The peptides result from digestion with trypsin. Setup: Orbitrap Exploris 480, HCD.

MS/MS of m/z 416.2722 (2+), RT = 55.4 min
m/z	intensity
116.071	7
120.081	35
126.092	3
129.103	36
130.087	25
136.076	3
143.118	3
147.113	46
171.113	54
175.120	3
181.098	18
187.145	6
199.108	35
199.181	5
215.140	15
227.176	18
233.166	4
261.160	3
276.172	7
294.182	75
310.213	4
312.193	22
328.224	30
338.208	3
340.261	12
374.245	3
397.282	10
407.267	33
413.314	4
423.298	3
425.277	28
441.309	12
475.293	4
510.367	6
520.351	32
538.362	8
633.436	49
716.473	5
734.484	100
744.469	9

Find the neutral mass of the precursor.
830.530 Da, calculated as (m/z − 1.00728) × 2.

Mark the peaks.
* 147.113 = y(1)
* 294.182 = y(2)
* 407.267 = y(3)
* 520.351 = y(4)
* 633.436 = y(5)
* 734.484 = y(6)
* 199.108 = b(2)
* 312.193 = b(3)
* 425.277 = b(4)
* 538.362 = b(5)
* 129.103 = y(1)-H2O
* 130.087 = y(1)-NH3
* 276.172 = y(2)-H2O
* 716.473 = y(6)-H2O
* 181.098 = b(2)-H2O
* 171.113 = a(2)
* 397.282 = a(4)
* 510.367 = a(5)
* 187.145 = int TL-CO
* 199.181 = int LL-CO
* 215.140 = int TL
* 227.176 = int LL
* 233.166 = int LF-CO
* 261.160 = int LF
* 310.213 = int TLL-H2O
* 328.224 = int TLL
* 340.261 = int LLL
* 374.245 = int LLF
* 441.309 = int TLLL
* 120.081 = Imm-F

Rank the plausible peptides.
PTLLLFK (confidence 99%)

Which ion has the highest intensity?
The identity of the m/z 734.484 peak is y(6): the last 6 residues (TLLLFK), charge 1+.

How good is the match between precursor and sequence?
The computed m/z is 416.2706; the error is therefore +3.9 ppm.

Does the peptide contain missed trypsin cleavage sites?
Count: 0.

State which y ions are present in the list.
y1, y2, y3, y4, y5 and y6.